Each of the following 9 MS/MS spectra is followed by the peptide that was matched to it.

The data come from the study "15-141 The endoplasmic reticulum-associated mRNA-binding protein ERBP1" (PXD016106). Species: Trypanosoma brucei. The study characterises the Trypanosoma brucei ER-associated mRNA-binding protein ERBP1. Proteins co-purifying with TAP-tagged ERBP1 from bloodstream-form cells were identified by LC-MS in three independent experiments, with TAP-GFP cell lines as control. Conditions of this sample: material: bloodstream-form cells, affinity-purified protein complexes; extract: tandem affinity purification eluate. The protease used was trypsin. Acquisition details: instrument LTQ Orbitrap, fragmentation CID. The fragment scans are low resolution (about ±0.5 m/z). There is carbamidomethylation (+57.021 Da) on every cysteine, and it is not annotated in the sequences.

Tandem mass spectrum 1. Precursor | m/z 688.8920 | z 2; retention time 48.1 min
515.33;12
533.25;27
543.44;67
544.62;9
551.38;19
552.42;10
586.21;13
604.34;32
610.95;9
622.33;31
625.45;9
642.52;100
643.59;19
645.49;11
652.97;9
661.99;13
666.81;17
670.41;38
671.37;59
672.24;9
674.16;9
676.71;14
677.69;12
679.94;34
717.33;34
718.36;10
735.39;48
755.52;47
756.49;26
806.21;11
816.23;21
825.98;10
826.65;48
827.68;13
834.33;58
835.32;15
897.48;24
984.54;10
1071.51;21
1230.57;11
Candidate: TGFSSAAIVPSLVK
How sure: confident
Calculated monoisotopic mass: 1375.7711 Da
Explained intensity: 72%
Fragment matches: 533.25 b6-H2O | 543.44 y5 | 544.62 y5 isotope | 551.38 b6 | 604.34 b7-H2O | 622.33 b7 | 625.45 y6-NH3 | 642.52 y6 | 643.59 y6 isotope | 679.94 p-H2O++ | 717.33 b8-H2O | 718.36 b8-H2O isotope | 735.39 b8 | 755.52 y7 | 756.49 y7 isotope | 826.65 y8 | 827.68 y8 isotope | 834.33 b9 | 835.32 b9 isotope | 897.48 y9 | 984.54 y10 | 1071.51 y11 | 1230.57 b13

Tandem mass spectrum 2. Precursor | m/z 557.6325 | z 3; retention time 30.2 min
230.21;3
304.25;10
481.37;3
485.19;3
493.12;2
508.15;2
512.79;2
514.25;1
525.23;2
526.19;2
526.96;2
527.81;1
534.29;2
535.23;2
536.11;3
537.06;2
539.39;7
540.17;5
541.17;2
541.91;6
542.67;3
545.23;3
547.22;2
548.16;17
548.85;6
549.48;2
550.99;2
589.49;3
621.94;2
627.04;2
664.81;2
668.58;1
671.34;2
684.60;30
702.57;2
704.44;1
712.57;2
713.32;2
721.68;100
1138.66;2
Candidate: TKPVDRNSAIGIDER
How sure: probable
Calculated monoisotopic mass: 1669.8747 Da
Explained intensity: 64%
Fragment matches: 230.21 b2 | 304.25 y2 | 485.19 b9++ | 541.91 b10++ | 589.49 y5 | 684.60 b13++ | 702.57 y6 | 712.57 y13-H2O++ | 721.68 y13++

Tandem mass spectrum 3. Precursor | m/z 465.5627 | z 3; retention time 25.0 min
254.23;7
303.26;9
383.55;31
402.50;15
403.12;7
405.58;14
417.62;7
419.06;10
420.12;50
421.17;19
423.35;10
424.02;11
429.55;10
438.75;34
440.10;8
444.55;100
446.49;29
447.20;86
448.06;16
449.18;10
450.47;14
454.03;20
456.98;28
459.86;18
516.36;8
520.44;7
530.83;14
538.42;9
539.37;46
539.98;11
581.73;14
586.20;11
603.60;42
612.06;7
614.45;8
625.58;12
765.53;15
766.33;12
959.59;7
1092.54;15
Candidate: (+42.01)-M(+15.99)KPSQPSYDKR
How sure: probable
Calculated monoisotopic mass: 1393.6660 Da
Explained intensity: 34%
Fragment matches: 303.26 y2 | 383.55 y6++ | 447.20 y7++ | 459.86 p-H2O+++ | 539.37 y9++ | 603.60 y10++ | 765.53 y6 | 959.59 b8-H2O | 1092.54 b9

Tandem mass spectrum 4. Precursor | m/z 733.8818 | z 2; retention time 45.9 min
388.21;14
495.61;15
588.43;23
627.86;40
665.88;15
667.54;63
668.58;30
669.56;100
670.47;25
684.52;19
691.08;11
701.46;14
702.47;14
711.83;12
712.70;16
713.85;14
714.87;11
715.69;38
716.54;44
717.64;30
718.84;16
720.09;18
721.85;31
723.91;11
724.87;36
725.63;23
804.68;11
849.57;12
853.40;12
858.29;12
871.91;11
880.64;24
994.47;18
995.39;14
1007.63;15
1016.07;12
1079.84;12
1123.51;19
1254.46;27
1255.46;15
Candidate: VLMENYESILQK
How sure: confident
Calculated monoisotopic mass: 1465.7487 Da
Explained intensity: 28%
Fragment matches: 388.21 y3 | 588.43 y5 | 627.86 y10++ | 684.52 y11++ | 724.87 p-H2O++ | 880.64 y7 | 994.47 y8 | 995.39 y8 isotope | 1123.51 y9 | 1254.46 y10 | 1255.46 y10 isotope

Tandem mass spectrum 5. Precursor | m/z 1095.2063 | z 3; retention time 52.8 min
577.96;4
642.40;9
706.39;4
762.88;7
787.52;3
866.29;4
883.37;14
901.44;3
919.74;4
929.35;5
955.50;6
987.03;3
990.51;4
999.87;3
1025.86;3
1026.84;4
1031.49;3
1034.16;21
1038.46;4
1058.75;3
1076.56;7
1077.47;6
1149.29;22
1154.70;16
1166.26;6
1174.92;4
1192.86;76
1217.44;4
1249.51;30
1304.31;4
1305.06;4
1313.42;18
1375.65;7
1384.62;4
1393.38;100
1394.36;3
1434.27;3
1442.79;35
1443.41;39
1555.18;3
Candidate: GNDIVCQLSTESAAEALLEKPPVVNECALR
How sure: probable
Calculated monoisotopic mass: 3282.6224 Da
Explained intensity: 74%
Fragment matches: 577.96 y10++ | 706.39 y12++ | 787.52 b7 | 883.37 b8-NH3 | 919.74 y16++ | 929.35 y25+++ | 990.51 y18++ | 1034.16 y19++ | 1038.46 y28+++ | 1149.29 y21++ | 1154.70 y10 | 1192.86 y22++ | 1217.44 b11 | 1249.51 y23++ | 1313.42 y24++ | 1375.65 b13 | 1393.38 y25++ | 1442.79 y26++

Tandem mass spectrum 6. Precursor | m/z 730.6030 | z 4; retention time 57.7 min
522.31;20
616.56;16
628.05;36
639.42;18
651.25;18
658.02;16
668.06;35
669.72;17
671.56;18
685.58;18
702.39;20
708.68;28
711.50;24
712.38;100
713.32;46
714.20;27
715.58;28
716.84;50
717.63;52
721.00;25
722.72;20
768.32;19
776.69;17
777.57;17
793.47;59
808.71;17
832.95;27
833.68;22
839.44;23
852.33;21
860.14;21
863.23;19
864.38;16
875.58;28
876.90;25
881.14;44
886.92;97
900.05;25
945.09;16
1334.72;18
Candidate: NFSEIVIDIFRPYAPNSGM(+15.99)M(+15.99)TVEEK
How sure: probable
Calculated monoisotopic mass: 2918.3830 Da
Explained intensity: 30%
Fragment matches: 522.31 y9++ | 628.05 y11++ | 668.06 b11++ or y17+++ | 716.84 b12++ | 793.47 y14++ | 833.68 b14++ | 886.92 y23+++ | 945.09 y16++ | 1334.72 b11

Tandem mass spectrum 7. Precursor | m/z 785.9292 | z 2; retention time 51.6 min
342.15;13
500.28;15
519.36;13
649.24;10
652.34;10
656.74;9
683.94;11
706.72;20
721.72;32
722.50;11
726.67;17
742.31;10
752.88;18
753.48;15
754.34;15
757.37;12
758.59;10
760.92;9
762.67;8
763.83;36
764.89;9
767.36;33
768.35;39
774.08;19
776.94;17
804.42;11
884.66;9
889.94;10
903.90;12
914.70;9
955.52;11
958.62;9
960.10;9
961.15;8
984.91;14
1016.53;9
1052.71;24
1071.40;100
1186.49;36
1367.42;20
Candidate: SALLDPAVSVVWEGK
How sure: confident
Calculated monoisotopic mass: 1569.8403 Da
Explained intensity: 37%
Fragment matches: 500.28 b5 | 519.36 y4 | 742.31 y14++ | 767.36 b8 | 776.94 p-H2O++ | 804.42 y7 | 1052.71 b11 | 1071.40 y10 | 1186.49 y11

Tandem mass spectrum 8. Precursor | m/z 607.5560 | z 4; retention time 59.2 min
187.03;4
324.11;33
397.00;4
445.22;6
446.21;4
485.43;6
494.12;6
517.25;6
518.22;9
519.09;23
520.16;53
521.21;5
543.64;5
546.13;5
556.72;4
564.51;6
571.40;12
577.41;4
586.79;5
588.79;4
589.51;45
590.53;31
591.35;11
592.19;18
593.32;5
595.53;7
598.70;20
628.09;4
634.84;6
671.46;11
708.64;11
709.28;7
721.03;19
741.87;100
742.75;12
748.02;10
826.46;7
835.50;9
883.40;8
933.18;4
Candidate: SVVMEVLGTAVSIGCTIDGEHPR
How sure: probable
Calculated monoisotopic mass: 2426.1934 Da
Explained intensity: 47%
Fragment matches: 187.03 b2 | 518.22 a5 | 520.16 y4-H2O | 546.13 b5 | 571.40 y10++ | 577.41 y5-H2O | 634.84 b13-H2O++ | 671.46 y12++ | 721.03 y13++ | 741.87 y21-H2O+++ | 748.02 y21+++ or y14-NH3++ | 826.46 y16-H2O++ | 835.50 y16++ | 883.40 y17-NH3++ or y17-H2O++

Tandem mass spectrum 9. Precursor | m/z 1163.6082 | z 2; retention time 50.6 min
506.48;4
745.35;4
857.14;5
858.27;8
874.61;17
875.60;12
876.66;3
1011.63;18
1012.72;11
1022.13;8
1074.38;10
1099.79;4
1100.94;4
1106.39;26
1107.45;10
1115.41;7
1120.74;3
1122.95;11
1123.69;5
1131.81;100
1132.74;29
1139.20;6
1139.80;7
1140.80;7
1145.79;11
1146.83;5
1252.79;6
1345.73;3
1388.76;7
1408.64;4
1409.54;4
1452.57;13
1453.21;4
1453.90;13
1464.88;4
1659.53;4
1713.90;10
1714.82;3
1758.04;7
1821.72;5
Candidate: DGITLLGEM(+15.99)QIQHPTAVFIAR
How sure: probable
Calculated monoisotopic mass: 2325.2151 Da
Explained intensity: 33%
Fragment matches: 506.48 y4 | 874.61 y8 | 875.60 y8 isotope | 1011.63 y9 | 1012.72 y9 isotope | 1074.38 b10 | 1106.39 y20++ | 1139.80 y10 | 1252.79 y11 | 1452.57 b13 | 1713.90 y15 | 1714.82 y15 isotope